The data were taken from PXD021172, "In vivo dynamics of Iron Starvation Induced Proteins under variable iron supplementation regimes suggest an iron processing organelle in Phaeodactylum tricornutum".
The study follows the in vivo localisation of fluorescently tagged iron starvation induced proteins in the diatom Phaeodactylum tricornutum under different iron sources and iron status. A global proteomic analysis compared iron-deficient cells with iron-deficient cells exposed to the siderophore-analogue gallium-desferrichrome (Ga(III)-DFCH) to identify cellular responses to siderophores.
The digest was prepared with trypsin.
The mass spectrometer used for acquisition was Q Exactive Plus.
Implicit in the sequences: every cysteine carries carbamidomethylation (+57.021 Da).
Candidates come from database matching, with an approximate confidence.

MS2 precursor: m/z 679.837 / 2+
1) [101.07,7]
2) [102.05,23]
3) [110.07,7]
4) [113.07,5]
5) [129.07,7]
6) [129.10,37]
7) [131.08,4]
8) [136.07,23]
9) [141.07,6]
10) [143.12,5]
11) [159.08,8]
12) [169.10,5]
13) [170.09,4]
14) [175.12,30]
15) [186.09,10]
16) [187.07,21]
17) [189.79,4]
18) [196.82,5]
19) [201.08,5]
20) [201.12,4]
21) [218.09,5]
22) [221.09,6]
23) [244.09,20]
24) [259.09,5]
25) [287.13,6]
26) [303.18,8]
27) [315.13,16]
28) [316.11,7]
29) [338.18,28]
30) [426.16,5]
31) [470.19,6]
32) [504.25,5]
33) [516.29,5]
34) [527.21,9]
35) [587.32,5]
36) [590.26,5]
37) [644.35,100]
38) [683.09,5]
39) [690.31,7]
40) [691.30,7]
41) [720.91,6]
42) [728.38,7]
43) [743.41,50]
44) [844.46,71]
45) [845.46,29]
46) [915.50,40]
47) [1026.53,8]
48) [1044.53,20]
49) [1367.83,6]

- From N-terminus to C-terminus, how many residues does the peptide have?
  Residue count: 14.

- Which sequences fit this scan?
  - AGGEEATVGANVQR, secure

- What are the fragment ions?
  a2 = 101.07, imm(E) = 102.05, b2 = 129.07, internal GE-CO = 159.08, y1 = 175.12, b3 = 186.09, internal GE = 187.07, internal EA = 201.08, internal TV = 201.12, internal GGE = 244.09, internal EE = 259.09, a4 = 287.13, y2 = 303.18, b4 = 315.13, internal GEE = 316.11, b5-H2O = 426.16, y4 = 516.29, y5 = 587.32, y6 = 644.35, y7 = 743.41, y8 = 844.46, y9 = 915.50, y10-H2O = 1026.53, y10 = 1044.53

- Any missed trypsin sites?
  None were missed.

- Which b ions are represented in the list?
  b2, b3 and b4.

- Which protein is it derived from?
  t-SNARE coiled-coil homology domain-containing protein (SytB, B5Y407), residues 82 to 95.

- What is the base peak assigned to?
  m/z 644.35 represents y6, namely the last 6 residues (GANVQR), charge 1+.